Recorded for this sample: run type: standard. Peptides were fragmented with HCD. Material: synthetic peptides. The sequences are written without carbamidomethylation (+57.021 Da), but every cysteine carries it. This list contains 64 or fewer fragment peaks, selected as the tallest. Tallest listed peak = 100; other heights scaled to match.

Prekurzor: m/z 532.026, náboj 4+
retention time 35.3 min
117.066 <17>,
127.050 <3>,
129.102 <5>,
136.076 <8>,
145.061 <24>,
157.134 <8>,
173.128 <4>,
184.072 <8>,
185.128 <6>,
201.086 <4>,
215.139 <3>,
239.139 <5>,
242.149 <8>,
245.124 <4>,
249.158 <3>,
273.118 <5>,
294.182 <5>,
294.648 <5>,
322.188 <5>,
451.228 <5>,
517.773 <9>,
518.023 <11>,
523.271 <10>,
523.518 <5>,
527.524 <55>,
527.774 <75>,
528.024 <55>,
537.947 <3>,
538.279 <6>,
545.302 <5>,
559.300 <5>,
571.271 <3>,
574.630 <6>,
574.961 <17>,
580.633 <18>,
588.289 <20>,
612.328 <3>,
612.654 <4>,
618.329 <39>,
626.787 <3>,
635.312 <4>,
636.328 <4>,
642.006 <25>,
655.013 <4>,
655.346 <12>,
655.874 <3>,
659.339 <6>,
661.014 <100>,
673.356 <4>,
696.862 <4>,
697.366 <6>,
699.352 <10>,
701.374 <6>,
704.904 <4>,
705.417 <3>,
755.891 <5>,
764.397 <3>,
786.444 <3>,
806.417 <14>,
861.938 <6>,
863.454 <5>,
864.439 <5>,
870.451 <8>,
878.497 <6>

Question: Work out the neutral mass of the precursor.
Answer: The value is 2124.075 Da, the product of (m/z − 1.00728) and 4.

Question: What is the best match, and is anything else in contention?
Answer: GSGAIQTIKQYNYLHEFR (confident, 99%)

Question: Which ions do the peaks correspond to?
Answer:
117.066  a2
127.050  b2-H2O
136.076  Y immonium
145.061  b2
157.134  int. AI-CO
184.072  b3-H2O
185.128  int. AI
215.139  int. TI
242.149  int. IQ
245.124  a4
273.118  b4
294.648  y4^2+
322.188  y2
451.228  y3
517.773  y17^4+
518.023  y17^4+ M+1
527.524  precursor-H2O^4+
527.774  precursor-NH3^4+
528.024  precursor-NH3^4+ M+1
537.947  y12^3+
538.279  y12^3+ M+1
571.271  y8^2+
580.633  y13^3+
588.289  y4
618.329  y14^3+
626.787  y9-NH3^2+
642.006  y15^3+
661.014  y16^3+
699.352  y10^2+
701.374  y5
755.891  y11^2+
806.417  y12^2+
861.938  y13-NH3^2+
864.439  y6
870.451  y13^2+